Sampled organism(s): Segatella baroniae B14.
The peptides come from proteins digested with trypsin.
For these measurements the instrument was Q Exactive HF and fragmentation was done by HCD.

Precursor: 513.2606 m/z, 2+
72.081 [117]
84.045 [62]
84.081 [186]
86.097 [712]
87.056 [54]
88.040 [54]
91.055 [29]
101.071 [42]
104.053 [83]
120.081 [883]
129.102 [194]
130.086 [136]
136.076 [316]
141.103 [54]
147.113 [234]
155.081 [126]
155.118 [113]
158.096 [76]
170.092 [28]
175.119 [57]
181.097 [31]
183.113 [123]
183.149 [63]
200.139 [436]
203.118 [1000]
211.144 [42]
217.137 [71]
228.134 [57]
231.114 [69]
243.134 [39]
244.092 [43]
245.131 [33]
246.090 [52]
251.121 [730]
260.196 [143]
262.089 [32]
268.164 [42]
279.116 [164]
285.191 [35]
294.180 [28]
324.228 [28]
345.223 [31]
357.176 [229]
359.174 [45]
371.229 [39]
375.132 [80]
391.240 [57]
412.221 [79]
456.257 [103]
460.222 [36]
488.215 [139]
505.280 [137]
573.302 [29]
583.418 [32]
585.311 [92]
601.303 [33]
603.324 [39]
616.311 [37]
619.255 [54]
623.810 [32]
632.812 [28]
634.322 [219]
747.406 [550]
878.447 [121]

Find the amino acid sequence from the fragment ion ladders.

The uncharged mass of the precursor at m/z 513.2606 (2+) is 1024.507 Da.

y-ion ladder, read starting at the C-terminus, from H2O plus a proton (19.018):
y1 147.113: +128.095 = K
y2 260.196: +113.083 = L/I
y3 391.240: +131.044 = M
y4 505.280: +114.040 = N
y5 634.322: +129.042 = E
y6 747.406: +113.084 = L/I
y7 878.447: +131.041 = M
Gap from the last y ion to MH+: 147.07 = F

FMIENMIK matches; calculated mass 1024.509 Da. The mass differences alone cannot distinguish L from I.

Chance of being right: 0.99
Peak identities:
mz,ion
147.113,y1
260.196,y2
391.240,y3
505.280,y4
634.322,y5
747.406,y6
878.447,y7
279.116,b2
129.102,y1-H2O
130.086,y1-NH3
616.311,y5-H2O
251.121,a2
217.137,int MI-CO
243.134,int IE
244.092,int EN
245.131,int MI
246.090,int NM
357.176,int IEN
359.174,int NMI
375.132,int ENM
488.215,int MIEN
84.045,immonium E-H2O
84.081,immonium K-NH3
86.097,immonium L/I
87.056,immonium N
104.053,immonium M
120.081,immonium F